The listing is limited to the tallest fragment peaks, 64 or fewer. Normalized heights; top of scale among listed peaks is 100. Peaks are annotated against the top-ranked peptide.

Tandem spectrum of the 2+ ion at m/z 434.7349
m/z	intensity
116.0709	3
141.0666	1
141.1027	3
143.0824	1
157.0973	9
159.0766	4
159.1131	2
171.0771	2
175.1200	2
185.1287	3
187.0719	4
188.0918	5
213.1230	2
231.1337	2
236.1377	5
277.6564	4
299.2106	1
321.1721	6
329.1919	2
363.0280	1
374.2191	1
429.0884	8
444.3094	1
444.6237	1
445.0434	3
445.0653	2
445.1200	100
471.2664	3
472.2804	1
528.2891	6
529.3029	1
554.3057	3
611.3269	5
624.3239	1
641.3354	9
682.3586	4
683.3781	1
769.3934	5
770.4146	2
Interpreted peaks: y1 +R at 175.1200; y4 +HEI at 554.3057; y4++ at 277.6564; y5 +Q at 682.3586; y6 +S at 769.3934; a2 at 159.1131
Candidates, best first:
1. VSQHEIR (0.90)
Explained intensity: 8%
Backbone bonds with an ion: 4 of 6
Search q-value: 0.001
Protein: Fibrous sheath-interacting protein 2 (FSIP2, Q5CZC0)
Location: 4517-4523
Species: Homo sapiens
Precursor neutral mass: 867.455 Da

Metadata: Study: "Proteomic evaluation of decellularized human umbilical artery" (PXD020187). The sample is from Homo sapiens. Sample details: material: umbilical artery; treatment: decellularized (CHAPS then SDS detergent). Cleavage enzyme: trypsin. Instrument: LTQ; fragmentation: HCD.